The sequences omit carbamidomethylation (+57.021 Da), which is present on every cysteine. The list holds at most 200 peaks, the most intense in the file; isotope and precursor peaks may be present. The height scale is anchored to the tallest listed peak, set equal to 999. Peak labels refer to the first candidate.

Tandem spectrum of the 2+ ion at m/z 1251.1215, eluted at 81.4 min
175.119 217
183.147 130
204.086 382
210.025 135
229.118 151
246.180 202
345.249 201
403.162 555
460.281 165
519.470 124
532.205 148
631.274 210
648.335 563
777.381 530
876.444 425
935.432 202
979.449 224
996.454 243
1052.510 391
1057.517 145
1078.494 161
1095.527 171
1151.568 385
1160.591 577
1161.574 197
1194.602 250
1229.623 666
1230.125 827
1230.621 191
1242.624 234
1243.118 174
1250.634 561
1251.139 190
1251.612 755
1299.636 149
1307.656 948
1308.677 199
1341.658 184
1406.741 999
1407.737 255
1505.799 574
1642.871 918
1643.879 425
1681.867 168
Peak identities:
246.180 y2
345.249 y3
460.281 y4
648.335 y6
777.381 y7
876.444 y8
1160.591 y11
1307.656 y12
1406.741 y13
1505.799 y14
1642.871 y15
403.162 b3
631.274 b5
996.454 b8
1095.527 b9
1194.602 b10
1341.658 b11
1078.494 b9-NH3
1242.624 precursor-NH3 2+
229.118 int(LD)
1243.118 precursor-NH3 2+ iso1
1407.737 y13 iso1
1643.879 y15 iso1
Hits:
* TDWLDGK[Carbamyl]HVVFGQVVEGMDVVK (highly likely)
Modifications: carbamylation on K7
Precursor error: -5.4 ppm
Share of listed intensity explained: 59%
Bond coverage: 13 of 21
Measured neutral mass: 2500.228 Da
Order taken from the database: T1-W3, L4-D5, G6-K7, G12-V14, G17-M18, V21-K22

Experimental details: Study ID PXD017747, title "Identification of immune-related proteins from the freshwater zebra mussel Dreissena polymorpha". Taxonomy: Dreissena polymorpha. The proteins underwent trypsin digestion. The measurements were made on Q Exactive HF.